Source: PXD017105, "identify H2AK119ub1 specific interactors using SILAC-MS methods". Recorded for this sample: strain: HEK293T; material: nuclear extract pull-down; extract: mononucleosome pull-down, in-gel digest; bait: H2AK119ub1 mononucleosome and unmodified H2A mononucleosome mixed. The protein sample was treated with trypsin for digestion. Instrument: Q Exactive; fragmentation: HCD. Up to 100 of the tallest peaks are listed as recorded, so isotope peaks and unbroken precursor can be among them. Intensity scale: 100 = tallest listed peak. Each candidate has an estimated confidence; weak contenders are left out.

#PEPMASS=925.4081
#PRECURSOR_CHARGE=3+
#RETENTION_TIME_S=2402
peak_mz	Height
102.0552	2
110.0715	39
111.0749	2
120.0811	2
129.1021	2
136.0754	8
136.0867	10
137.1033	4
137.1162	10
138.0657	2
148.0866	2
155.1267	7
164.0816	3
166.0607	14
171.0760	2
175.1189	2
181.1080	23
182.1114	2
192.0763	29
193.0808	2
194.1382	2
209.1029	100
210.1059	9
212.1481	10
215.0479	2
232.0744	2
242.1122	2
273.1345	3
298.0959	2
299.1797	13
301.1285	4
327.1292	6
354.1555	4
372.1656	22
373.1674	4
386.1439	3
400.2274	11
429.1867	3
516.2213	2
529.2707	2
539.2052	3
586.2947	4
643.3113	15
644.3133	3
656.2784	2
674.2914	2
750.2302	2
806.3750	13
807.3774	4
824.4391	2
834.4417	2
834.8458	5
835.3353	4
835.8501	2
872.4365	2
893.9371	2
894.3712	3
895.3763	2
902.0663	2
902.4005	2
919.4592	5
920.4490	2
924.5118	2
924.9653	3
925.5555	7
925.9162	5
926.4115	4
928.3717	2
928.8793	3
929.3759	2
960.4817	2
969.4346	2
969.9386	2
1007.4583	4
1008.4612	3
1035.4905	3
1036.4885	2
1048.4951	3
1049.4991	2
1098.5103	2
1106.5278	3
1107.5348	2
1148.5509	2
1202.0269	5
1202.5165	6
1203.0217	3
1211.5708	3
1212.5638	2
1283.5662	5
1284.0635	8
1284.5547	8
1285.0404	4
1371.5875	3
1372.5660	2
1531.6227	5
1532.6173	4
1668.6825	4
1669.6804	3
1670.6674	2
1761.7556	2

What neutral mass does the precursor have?
Taking the proton mass 1.00728 off the m/z and then multiplying by 3 gives 2773.202 Da.

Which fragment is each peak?
155.1267 is y1 +K[Label:13C(6)15N(2)], 212.1481 is y2 +G, 299.1797 is y3 +S, 400.2274 is y4 +T, 529.2707 is y5 +E, 586.2947 is y6 +G, 643.3113 is y7 +G, 806.3750 is y8 +Y, 919.4592 is y9 +I, 1048.4951 is y10 +E, 1211.5708 is y11 +Y, 1371.5875 is y12 +C[Carbamidomethyl], 1531.6227 is y13 +C[Carbamidomethyl], 1668.6825 is y14 +H, 834.8458 is y14^2, 969.4346 is y17^2 +GLV, 1202.0269 is y22^2, 1283.5662 is y23^2 +Y, 209.1029 is b2 +AH, 372.1656 is b3 +Y, 429.1867 is b4 +G, 516.2213 is b5 +S, 674.2914 is b7 +SA, 894.3712 is b9 +YG, 1007.4583 is b10 +L, 1106.5278 is b11 +V, 928.3717 is b16^2, 137.1162 is y1-H2O, 194.1382 is y2-H2O, 354.1555 is b3-H2O, 656.2784 is b7-H2O, 181.1080 is a2, 273.1345 is int. HY-CO, 298.0959 is int. HC[Carbamidomethyl], 301.1285 is int. HY, 102.0552 is imm E, 110.0715 is imm H, 136.0754 is imm Y, 111.0749 is imm H 13C, 182.1114 is a2 13C, 210.1059 is b2 13C, 373.1674 is b3 13C, 644.3133 is y7 13C, 807.3774 is y8 13C, 895.3763 is b9 13C, 928.8793 is b16^2 13C, 929.3759 is b16^2 13C2, 969.9386 is y17^2 13C, 1008.4612 is b10 13C, 1049.4991 is y10 13C, 1107.5348 is b11 13C, 1212.5638 is y11 13C, 1284.0635 is y23^2 13C, 1284.5547 is y23^2 13C2, 1532.6173 is y13 13C, 1669.6804 is y14 13C

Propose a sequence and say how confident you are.
AHYGSSAYGLVHC[Carbamidomethyl]C[Carbamidomethyl]YEIYGGETSGK[Label:13C(6)15N(2)] [99%]

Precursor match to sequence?
Calculated m/z 925.4070 implies an error of +1.2 ppm.

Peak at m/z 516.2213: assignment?
The signal at m/z 516.2213 corresponds to b5, namely the first 5 residues (AHYGS), charge 1+.

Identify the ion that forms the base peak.
Identity of m/z 209.1029: b2 - the first 2 residues (AH), charge 1+.

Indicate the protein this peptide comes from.
DNA-directed RNA polymerase I subunit RPA1 (POLR1A, O95602), residues 752 to 776.